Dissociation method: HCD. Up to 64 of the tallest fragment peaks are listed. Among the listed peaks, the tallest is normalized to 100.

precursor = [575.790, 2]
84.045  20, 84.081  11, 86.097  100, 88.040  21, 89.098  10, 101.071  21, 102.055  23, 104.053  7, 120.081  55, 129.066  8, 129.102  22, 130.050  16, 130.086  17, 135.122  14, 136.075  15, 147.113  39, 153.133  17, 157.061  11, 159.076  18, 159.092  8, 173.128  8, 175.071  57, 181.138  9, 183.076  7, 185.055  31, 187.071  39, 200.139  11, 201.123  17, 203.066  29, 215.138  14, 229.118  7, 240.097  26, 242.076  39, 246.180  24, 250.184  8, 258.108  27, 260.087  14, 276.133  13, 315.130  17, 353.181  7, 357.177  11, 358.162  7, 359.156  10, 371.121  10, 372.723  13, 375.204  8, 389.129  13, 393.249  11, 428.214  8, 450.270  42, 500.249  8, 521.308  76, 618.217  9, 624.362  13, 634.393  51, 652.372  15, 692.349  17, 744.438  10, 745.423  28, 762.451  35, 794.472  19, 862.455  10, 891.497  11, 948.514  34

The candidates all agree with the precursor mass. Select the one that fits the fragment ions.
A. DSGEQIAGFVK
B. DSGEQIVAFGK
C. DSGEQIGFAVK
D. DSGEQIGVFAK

A: DSGEQIAGFVK. Matched b and y ions stand at 12 for A, 9 for B, 10 for C and 9 for D.

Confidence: very strong, 99%
Matched peaks: 147.113 = y_1, 246.180 = y_2, 393.249 = y_3, 450.270 = y_4, 521.308 = y_5, 634.393 = y_6, 762.451 = y_7, 891.497 = y_8, 948.514 = y_9, 203.066 = b_2, 260.087 = b_3, 389.129 = b_4, 129.102 = y_1-18, 130.086 = y_1-17, 745.423 = y_7-17, 185.055 = b_2-18, 242.076 = b_3-18, 371.121 = b_4-18, 88.040 = a_1, 175.071 = a_2, 129.066 = AG internal, 159.076 = GE-28 internal, 187.071 = GE internal, 240.097 = EQ-18 internal, 258.108 = EQ internal, 276.133 = AGF internal, 315.130 = GEQ internal, 375.204 = AGFV internal, 428.214 = GEQI internal, 84.045 = imm(E-18), 84.081 = imm(K-17), 86.097 = imm(L/I), 101.071 = imm(Q), 102.055 = imm(E), 120.081 = imm(F)